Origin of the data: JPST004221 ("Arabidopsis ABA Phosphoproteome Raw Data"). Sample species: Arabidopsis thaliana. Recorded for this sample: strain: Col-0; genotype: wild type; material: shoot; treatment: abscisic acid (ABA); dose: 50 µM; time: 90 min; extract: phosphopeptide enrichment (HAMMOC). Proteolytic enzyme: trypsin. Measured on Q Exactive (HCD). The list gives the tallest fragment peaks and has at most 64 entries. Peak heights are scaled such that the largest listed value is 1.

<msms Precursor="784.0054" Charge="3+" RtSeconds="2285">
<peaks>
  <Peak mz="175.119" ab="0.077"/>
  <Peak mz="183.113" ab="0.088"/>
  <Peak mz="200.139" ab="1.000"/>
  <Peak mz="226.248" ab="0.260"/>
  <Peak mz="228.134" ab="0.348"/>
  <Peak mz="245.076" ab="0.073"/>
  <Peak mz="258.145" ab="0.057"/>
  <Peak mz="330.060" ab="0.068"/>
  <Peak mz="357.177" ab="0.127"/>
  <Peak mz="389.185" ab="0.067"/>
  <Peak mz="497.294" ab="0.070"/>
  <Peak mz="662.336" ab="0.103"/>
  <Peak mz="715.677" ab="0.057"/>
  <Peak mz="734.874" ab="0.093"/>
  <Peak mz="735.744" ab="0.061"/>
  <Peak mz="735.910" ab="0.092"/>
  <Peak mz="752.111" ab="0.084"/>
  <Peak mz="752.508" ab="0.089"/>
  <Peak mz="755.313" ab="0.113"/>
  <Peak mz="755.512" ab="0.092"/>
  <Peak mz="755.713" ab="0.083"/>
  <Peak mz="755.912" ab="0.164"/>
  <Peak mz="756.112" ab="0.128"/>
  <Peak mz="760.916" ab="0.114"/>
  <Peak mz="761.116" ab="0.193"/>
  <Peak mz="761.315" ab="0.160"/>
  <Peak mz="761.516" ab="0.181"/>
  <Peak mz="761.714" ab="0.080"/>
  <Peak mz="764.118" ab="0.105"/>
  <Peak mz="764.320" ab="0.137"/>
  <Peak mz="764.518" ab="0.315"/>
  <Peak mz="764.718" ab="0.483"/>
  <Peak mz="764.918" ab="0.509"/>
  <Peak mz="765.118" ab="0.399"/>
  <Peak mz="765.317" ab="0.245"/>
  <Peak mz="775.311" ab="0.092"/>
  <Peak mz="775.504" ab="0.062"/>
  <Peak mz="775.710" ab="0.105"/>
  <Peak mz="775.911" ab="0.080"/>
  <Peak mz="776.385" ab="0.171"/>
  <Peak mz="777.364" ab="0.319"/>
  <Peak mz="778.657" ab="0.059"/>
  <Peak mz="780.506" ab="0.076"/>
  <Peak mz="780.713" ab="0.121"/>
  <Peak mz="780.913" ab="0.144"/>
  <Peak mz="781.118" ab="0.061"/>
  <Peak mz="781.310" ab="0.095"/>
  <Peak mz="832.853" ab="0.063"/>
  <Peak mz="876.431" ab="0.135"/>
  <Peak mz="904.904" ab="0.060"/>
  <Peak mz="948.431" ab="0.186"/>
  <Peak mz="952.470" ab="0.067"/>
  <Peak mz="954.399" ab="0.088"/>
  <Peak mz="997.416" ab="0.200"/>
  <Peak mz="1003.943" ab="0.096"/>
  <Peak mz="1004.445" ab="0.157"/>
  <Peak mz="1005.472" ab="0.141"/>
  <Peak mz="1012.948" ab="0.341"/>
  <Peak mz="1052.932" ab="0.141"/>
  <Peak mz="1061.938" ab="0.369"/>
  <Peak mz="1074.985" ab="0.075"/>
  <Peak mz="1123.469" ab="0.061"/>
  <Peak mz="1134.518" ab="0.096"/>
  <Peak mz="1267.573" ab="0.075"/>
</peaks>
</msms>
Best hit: NIESNQDALDAEGVS[Phospho]DDGHKR (highly likely, 90%)
Intensity explained: 30%; Backbone bonds with an ion: 5 of 20; Observed mass: 2348.994 Da; Stretches of unproven order: N1-I2, S4-Q6, D7-D17, G18-K20
Peak annotations: {"175.12": "y1", "497.29": "y4", "832.85": "y15++", "997.42": "y18++", "1061.94": "y19++", "228.13": "b2", "357.18": "b3", "1267.57": "y12-H3PO4", "904.90": "y17-H3PO4++", "948.43": "y18-H3PO4++", "1012.95": "y19-H3PO4++", "1052.93": "y19-H2O++", "200.14": "a2"}